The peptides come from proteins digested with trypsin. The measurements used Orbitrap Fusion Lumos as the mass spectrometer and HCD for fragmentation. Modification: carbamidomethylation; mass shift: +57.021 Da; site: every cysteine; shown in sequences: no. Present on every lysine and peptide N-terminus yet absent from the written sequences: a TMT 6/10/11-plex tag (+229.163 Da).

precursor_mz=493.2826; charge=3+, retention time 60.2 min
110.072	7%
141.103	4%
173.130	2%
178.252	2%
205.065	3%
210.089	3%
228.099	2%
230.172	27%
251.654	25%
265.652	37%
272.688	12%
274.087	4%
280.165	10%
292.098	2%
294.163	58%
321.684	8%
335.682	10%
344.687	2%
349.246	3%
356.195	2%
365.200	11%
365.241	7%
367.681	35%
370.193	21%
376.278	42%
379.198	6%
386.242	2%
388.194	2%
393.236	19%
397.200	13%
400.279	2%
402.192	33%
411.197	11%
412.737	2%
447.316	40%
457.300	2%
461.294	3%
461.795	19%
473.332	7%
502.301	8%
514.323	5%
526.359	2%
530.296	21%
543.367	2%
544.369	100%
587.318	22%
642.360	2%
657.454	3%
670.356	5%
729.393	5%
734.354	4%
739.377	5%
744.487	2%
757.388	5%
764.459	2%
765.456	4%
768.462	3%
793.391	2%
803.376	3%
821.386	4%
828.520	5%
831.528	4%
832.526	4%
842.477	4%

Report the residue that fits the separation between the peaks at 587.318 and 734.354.
For a gap of 147.036, the match is methionine (M) with oxidation, with residue mass 147.035.

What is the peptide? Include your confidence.
  YHGM(ox)SLPAK (prob. 0.99)

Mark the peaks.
{"110.072": "immonium H", "205.065": "int. GM(ox)", "230.172": "cleaved tag", "265.652": "b2²⁺", "272.688": "y3²⁺", "274.087": "int. GM(ox)S-H2O", "292.098": "int. GM(ox)S", "294.163": "b3²⁺", "365.241": "a1", "367.681": "b4²⁺", "376.278": "y1", "393.236": "b1", "402.192": "b5-H2O²⁺", "411.197": "b5²⁺", "447.316": "y2", "502.301": "a2", "526.359": "y3-H2O", "530.296": "b2", "544.369": "y3", "587.318": "b3", "657.454": "y4", "670.356": "b4-CH4SO", "734.354": "b4", "744.487": "y5", "757.388": "b5-CH4SO", "793.391": "a5", "803.376": "b5-H2O", "821.386": "b5"}

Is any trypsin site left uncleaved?
Missed sites: 0.

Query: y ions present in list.
y1, y2, y3, y4 and y5.